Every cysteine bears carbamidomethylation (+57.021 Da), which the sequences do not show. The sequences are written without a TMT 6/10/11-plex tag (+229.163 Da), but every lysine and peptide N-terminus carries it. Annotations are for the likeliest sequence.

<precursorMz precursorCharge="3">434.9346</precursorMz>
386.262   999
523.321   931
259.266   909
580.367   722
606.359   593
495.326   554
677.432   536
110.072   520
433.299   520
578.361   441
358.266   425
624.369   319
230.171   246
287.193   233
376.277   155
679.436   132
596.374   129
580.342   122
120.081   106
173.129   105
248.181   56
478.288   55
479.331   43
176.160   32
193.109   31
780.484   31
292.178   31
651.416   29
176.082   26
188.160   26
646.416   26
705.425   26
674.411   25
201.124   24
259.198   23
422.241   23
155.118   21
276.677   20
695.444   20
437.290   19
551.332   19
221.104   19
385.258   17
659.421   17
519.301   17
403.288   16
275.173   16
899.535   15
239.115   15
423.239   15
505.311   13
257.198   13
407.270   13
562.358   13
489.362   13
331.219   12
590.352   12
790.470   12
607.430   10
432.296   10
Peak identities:
110.072 imm. H
120.081 imm. F
173.129 int TV-CO
201.124 int TV
221.104 int HT-H2O
230.171 cleaved tag
239.115 int HT
259.198 a1
287.193 b1
358.266 a2
376.277 y1
386.262 b2
433.299 y2
495.326 a3
505.311 b3-H2O
523.321 b3
562.358 y3-H2O
580.367 y3
596.374 a4
606.359 b4-H2O
624.369 b4
679.436 y4
705.425 b5-H2O
780.484 y5
899.535 y6-H2O
Best hit: GVHTVFGK
Posterior probability: 99%
Elemental formula: C55[13C]8H101N13[15N]2O14 | Calculated monoisotopic mass: 1301.7862 Da | Precursor mass error: -3.2 ppm | Share of listed intensity explained: 72% | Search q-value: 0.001 | Protein: Peptidyl-prolyl cis-trans isomerase B (ppiB, P35137) | Location: 112-119 | Taxon: Bacillus subtilis | Specificity: one end was not made by the enzyme | Order not fixed by the main ion series: none

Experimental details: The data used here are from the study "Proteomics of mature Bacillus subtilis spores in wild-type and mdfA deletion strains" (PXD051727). Species: Bacillus subtilis PY79. The sample: strain: PY79; material: mature spores; extract: high pH reversed-phase peptide fraction; fraction: 7. The proteins underwent trypsin digestion. MS used: Orbitrap Fusion.